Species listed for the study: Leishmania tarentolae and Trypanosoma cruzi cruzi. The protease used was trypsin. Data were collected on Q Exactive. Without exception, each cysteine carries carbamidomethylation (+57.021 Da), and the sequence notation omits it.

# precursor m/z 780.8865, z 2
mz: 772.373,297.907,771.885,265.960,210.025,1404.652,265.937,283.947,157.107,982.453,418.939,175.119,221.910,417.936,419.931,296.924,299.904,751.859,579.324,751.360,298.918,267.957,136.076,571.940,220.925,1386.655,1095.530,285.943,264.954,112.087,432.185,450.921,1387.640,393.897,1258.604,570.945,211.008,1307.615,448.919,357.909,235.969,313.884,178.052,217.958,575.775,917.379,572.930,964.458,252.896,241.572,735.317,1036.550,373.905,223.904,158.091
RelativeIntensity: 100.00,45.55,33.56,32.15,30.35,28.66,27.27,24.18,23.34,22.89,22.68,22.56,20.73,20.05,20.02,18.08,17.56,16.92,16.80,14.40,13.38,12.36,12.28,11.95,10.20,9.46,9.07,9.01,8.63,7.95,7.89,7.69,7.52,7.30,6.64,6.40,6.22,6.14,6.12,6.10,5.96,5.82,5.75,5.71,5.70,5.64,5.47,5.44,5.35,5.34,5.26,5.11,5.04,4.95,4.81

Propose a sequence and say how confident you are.
RPMASYFELYQR (very high, 99%)

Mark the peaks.
175.119 = y1 | 579.324 = y4 | 1307.615 = y10 | 1404.652 = y11 | 982.453 = b8 | 1095.530 = b9 | 1258.604 = b10 | 1386.655 = b11 | 157.107 = y1-H2O | 158.091 = y1-NH3 | 1387.640 = y11-NH3 | 771.885 = parent-H2O++ | 772.373 = parent-NH3++ | 112.087 = Imm-R-NH3 | 136.076 = Imm-Y

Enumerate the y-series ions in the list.
y1, y4, y10 and y11.

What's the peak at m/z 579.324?
The ion observed at m/z 579.324 is y4. It represents the last 4 residues (LYQR), charge 1+.

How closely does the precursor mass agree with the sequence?
The error is +1.9 ppm, given a calculated m/z of 780.8850.